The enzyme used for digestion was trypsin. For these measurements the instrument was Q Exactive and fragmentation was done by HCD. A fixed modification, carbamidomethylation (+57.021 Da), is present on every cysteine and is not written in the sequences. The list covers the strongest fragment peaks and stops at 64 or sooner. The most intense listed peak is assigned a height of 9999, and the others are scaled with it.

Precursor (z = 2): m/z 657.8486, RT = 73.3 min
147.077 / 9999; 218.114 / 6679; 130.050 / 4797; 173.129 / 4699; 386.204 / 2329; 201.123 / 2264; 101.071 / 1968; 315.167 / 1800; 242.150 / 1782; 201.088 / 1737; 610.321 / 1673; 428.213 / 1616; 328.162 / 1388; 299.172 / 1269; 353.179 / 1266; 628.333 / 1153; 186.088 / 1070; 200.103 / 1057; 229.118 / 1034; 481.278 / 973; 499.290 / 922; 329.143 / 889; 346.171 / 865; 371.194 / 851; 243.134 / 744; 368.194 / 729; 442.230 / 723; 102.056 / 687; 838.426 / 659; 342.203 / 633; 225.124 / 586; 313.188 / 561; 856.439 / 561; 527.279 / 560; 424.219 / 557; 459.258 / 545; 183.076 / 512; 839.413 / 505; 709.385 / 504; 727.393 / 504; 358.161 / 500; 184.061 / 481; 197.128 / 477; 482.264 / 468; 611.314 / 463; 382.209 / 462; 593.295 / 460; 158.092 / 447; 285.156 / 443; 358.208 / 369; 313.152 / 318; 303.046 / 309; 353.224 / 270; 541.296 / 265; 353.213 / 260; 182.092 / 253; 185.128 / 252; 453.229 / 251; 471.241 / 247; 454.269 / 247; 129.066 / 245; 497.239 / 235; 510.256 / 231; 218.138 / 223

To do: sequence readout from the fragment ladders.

The precursor ion (m/z 657.8486, charge 2+) has a neutral mass of 1313.683 Da.

y-ion ladder, read starting at the C-terminus, from H2O plus a proton (19.018):
y1 147.077: +128.059 = Q
y2 218.114: +71.037 = A
y3 346.171: +128.057 = Q
y4 459.258: +113.087 = L/I
Difference between MH+ and the last y ion: 855.43 = an unresolved gap

The b ions, taken from the N-terminus, build up from a proton (1.007):
b2 201.123: +200.116 = a gap that fits L/I + S, or T + V (order open)
b3 315.167: +114.044 = N
b4 386.204: +71.037 = A
b5 499.290: +113.086 = L/I
b6 628.333: +129.043 = E
b7 727.393: +99.060 = V
b8 856.439: +129.046 = E

Together the steps give [200.116 Da]NALEVELQAQ, with each open stretch written as its mass. L stands for leucine or isoleucine, which have the same mass.

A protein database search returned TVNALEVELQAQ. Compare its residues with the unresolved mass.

TV weighs 200.116, for the gap of 200.116.
Calculated mass 1313.683 Da; observed 1313.683 Da.

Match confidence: 99%
Annotated peaks: y1 (147.077) | y2 (218.114) | y1-NH3 (130.050) | a2 (173.129) | b4 (386.204) | b2 (201.123) | imm. Q (101.071) | b3 (315.167) | internal LQ (242.150) | y2-NH3 (201.088) | b6-H2O (610.321) | internal NALE (428.213) | y3-H2O (328.162) | internal NAL (299.172) | b6 (628.333) | internal NA (186.088) | y2-H2O (200.103) | internal EV (229.118) | b5-H2O (481.278) | b5 (499.290) | y3-NH3 (329.143) | y3 (346.171) | internal ELQ (371.194) | internal LE (243.134) | b4-H2O (368.194) | y4-NH3 (442.230) | imm. E (102.056) | b8-H2O (838.426) | internal LEV (342.203) | internal LE-H2O (225.124) | internal LQA (313.188) | b8 (856.439) | y4 (459.258) | b8-NH3 (839.413) | b7-H2O (709.385) | b7 (727.393) | internal EVE (358.161) | b5-NH3 (482.264) | b6-NH3 (611.314) | internal NA-CO (158.092) | internal VNA (285.156) | a4 (358.208) | internal AL (185.128) | y1-H2O (129.066)